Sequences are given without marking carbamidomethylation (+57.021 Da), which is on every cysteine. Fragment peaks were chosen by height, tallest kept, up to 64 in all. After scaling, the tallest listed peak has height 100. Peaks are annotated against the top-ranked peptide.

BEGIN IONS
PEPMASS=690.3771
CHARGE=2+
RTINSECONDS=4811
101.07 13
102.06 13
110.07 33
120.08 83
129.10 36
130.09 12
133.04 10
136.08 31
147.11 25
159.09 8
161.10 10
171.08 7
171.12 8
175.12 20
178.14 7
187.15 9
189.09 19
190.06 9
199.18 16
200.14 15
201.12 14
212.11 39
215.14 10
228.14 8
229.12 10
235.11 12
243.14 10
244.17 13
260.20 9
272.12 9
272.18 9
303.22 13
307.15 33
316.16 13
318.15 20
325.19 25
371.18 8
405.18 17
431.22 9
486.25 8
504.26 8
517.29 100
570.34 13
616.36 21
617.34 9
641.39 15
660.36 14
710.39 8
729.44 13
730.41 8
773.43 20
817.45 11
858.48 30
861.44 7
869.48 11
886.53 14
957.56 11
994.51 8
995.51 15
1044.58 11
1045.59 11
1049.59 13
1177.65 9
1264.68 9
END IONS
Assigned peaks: 147.11 y1+ +K, 307.15 y2+ +C, 517.29 y4+ +PI, 616.36 y5+ +V, 729.44 y6+ +I, 858.48 y7+ +E, 957.56 y8+ +V, 189.09 b2+ +ST, 129.10 y1-H2O+, 130.09 y1-NH3+, 171.08 b2-H2O+, 318.15 b3-H2O+, 405.18 b4-H2O+, 161.10 a2+, 371.18 internal PIC, 102.06 imm(E), 120.08 imm(F), 133.04 imm(C(cam))
Shortlist:
- STFSVEIVPICK (confidence 0.99)
Modifications: only the fixed ones | Mass error: +16.7 ppm | Explained intensity: 44% | Cleavages seen: 8 of 11 | Precursor neutral mass: 1378.740 Da | Residues the ladder does not order: S1-T2, F3-S4, P9-I10

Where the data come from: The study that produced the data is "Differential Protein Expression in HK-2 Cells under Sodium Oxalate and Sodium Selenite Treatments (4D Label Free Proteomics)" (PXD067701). The biological material was derived from Homo sapiens. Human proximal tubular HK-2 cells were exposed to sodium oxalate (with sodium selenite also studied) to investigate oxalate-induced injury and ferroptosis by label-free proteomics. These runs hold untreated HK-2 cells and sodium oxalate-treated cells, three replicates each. Sample details: strain: HK-2; material: cells. The peptides come from proteins digested with trypsin. Fragmentation was carried out by HCD, with Q Exactive as the instrument.